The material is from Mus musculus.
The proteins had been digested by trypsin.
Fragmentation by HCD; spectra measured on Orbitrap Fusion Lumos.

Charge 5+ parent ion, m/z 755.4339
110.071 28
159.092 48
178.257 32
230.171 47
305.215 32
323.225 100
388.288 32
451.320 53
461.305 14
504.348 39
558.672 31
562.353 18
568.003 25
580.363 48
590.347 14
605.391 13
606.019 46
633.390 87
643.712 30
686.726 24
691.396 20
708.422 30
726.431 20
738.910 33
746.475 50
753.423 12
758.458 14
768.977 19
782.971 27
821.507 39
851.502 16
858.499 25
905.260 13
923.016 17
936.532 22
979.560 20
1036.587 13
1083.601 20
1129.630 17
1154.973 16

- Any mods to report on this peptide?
  Yep: a TMTpro tag on the N-terminus, a TMTpro tag on K2, a TMTpro tag on K15 and a TMTpro tag on K21.

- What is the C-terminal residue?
  Residue: lysine (K).

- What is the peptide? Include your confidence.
  (+304.21)-AK(+304.21)ELWQSIHNLEAEK(+304.21)FDLQEK(+304.21) (very strong)

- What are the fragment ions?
  immonium H at 110.071, immonium W at 159.092, cleaved tag at 305.215, y1 at 451.320, y2-H2O at 562.353, b9³⁺ at 568.003, y2 at 580.363, b10³⁺ at 606.019, AEK(+304.21) internal at 633.390, b11³⁺ at 643.712, b12³⁺ at 686.726, y12³⁺ at 691.396, y3 at 708.422, b7²⁺ at 726.431, b14³⁺ at 753.423, y7²⁺ at 758.458, b8²⁺ at 782.971, y4 at 821.507, b9²⁺ at 851.502, y9²⁺ at 858.499, y10²⁺ at 923.016, y5 at 936.532, y11²⁺ at 979.560, y12²⁺ at 1036.587, y6 at 1083.601, b14²⁺ at 1129.630

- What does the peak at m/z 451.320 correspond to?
  Ion: y1. m/z: 451.320. Corresponds to the last residue (K), charge 1+.

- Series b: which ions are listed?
  b7, b8, b9, b10, b11, b12 and b14.

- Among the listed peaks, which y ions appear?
  y1, y2, y3, y4, y5, y6, y7, y9, y10, y11 and y12.

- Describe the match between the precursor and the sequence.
  By calculation the m/z is 755.4334, which means an error of +0.7 ppm.